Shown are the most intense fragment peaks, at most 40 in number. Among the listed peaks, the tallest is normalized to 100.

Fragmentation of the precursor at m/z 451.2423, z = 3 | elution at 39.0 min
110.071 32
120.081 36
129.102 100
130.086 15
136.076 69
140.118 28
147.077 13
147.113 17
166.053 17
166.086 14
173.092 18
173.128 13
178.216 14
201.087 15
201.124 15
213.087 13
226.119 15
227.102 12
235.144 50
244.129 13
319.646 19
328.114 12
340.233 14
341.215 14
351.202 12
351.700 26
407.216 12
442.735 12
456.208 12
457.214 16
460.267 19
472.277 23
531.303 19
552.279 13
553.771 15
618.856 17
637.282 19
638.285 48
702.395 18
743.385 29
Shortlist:
  RFGVAPDHPEVK (prob. 99%)
Elemental formula: C61H94N18O17; Calculated mass: 1350.7044 Da; Organism: Homo sapiens; Precursor neutral mass: 1350.705 Da; Residues the ladder does not order: R1-V4, P6-D7, P9-E10
Peak identities: 110.071 [imm H], 120.081 [imm F], 129.102 [y1-H2O], 130.086 [y1-NH3], 147.113 [y1], 460.267 [b4], 472.277 [y4], 531.303 [b5], 553.771 [b10(2+)], 743.385 [b7]

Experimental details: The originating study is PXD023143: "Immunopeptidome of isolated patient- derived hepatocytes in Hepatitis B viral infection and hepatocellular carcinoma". The specimen is from Homo sapiens. Conditions of this sample: extract: HLA-I bound peptides (immunoprecipitation). Digestion enzyme: none used. Fragment spectra were generated by HCD and measured on Orbitrap Fusion Lumos.